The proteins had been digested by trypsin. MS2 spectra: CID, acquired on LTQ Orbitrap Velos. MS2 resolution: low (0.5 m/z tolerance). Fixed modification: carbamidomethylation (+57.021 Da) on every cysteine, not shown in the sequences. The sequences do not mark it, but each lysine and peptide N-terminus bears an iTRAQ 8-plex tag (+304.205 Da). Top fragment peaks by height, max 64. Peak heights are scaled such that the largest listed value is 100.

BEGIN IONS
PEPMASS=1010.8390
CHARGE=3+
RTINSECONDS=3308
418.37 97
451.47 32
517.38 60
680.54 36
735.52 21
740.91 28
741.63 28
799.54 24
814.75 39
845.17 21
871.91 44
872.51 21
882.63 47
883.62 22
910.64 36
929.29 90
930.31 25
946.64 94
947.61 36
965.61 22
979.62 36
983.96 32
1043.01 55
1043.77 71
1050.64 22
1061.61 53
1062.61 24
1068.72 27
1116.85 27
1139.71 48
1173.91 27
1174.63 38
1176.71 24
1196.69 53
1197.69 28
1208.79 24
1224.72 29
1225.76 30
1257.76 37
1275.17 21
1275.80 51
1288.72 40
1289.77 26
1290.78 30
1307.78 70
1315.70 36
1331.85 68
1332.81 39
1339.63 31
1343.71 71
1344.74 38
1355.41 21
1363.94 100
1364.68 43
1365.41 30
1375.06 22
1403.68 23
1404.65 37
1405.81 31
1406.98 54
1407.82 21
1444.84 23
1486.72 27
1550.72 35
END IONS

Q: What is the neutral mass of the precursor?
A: 3029.495 Da, i.e. (m/z − 1.00728) × 3.

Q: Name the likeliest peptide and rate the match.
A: IVYTESAAGFHFDNLDFNSM(+15.99)K (almost certain)

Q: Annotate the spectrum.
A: 418.37 (b1), 946.64 (y5 or y13 2+), 929.29 (b14 2+), 1343.71 (b10), 517.38 (b2), 1043.01 (b16 2+), 1196.69 (b9), 1061.61 (y6), 1139.71 (b8), 871.91 (b13 2+ or y20 3+), 1288.72 (y8), 814.75 (b12 2+), 1174.63 (y7), 1344.74 (b10 iso1), 1257.76 (y19 2+), 910.64 (b5), 680.54 (b3), 979.62 (b6-H2O), 1550.72 (y10), 451.47 (y1), 1290.78 (b20 2+), 1197.69 (b9 iso1), 740.91 (b11 2+), 1116.85 (b17 2+), 1173.91 (b18 2+), 1068.72 (b7), 1289.77 (y8 iso1), 1062.61 (y6 iso1), 799.54 (y4), 1403.68 (y9), 1050.64 (b7-H2O)